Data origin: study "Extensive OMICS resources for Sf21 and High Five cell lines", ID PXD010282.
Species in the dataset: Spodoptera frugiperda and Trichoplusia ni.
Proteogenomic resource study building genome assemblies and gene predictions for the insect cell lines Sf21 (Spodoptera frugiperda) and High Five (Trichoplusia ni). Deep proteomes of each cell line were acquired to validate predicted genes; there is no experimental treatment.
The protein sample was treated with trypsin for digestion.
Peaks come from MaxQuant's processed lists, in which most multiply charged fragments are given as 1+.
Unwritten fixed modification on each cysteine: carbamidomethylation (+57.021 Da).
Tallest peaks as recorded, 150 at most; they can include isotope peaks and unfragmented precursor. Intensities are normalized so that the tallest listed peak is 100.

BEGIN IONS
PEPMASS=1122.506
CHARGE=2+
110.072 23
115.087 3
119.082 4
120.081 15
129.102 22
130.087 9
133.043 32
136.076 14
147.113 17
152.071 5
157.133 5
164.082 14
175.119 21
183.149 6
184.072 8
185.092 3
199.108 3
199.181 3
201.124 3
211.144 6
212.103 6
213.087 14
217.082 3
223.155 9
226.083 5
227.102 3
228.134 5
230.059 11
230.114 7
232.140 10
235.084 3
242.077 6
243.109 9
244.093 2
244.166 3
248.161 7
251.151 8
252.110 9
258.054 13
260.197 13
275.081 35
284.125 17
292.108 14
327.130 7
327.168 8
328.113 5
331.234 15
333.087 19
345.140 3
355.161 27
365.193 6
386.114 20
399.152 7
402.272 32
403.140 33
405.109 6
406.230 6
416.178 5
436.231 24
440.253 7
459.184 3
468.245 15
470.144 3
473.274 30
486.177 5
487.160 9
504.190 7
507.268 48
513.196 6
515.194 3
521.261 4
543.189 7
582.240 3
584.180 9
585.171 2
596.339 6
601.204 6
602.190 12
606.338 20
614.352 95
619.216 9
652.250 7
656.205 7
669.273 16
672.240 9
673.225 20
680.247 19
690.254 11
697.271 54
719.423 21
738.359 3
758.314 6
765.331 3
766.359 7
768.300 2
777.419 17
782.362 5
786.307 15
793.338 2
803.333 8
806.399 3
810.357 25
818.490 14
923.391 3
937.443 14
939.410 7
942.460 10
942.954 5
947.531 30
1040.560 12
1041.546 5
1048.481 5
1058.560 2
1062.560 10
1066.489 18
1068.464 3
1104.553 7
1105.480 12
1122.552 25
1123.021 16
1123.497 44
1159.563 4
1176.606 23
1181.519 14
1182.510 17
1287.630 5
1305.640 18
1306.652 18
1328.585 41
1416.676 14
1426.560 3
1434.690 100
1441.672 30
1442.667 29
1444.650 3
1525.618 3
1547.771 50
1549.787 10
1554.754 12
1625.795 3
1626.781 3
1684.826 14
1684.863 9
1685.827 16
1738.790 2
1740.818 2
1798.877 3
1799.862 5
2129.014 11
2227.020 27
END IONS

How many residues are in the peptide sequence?
Length: 19 residues.

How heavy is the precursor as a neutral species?
Using (m/z − 1.00728) × 2, the mass is 2242.997 Da.

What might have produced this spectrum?
- CNQTDAILFDECYPDAALK, probability 0.99

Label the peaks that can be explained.
120.081 imm. F; 129.102 y1-H2O; 130.087 y1-NH3; 133.043 a1; 136.076 imm. Y; 147.113 y1; 258.054 b2-NH3; 260.197 y2; 275.081 b2; 284.125 internal PDA; 327.130 internal QTD-H2O; 331.234 y3; 345.140 internal QTD; 355.161 internal PDAA; 386.114 b3-NH3; 402.272 y4; 403.140 b3; 405.109 internal DEC; 416.178 internal QTDA; 459.184 internal NQTD; 468.245 internal PDAAL; 486.177 b4-H2O; 487.160 b4-NH3; 504.190 b4; 596.339 y6-H2O; 601.204 b5-H2O; 602.190 b5-NH3; 614.352 y6; 619.216 b5; 672.240 b6-H2O; 673.225 b6-NH3; 690.254 b6; 777.419 y7; 786.307 b7-NH3; 803.333 b7; 937.443 y8; 1048.481 y9-H2O; 1066.489 y9; 1181.519 y10; 1328.585 y11; 1441.672 y12; 1442.667 y12 isotope; 1554.754 y13; 1625.795 y14; 1740.818 y15

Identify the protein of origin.
non-specific serine/threonine protein kinase (LOC118276215, A0A9R0EDH6, Spodoptera frugiperda), residues 921 to 939 (shared; other genes: 1).

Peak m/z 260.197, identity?
It is y2 at m/z 260.197: the last 2 residues (LK), charge 1+.

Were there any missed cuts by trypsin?
No site was missed.

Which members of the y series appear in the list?
y1, y2, y3, y4, y6, y7, y8, y9, y10, y11, y12, y13, y14 and y15.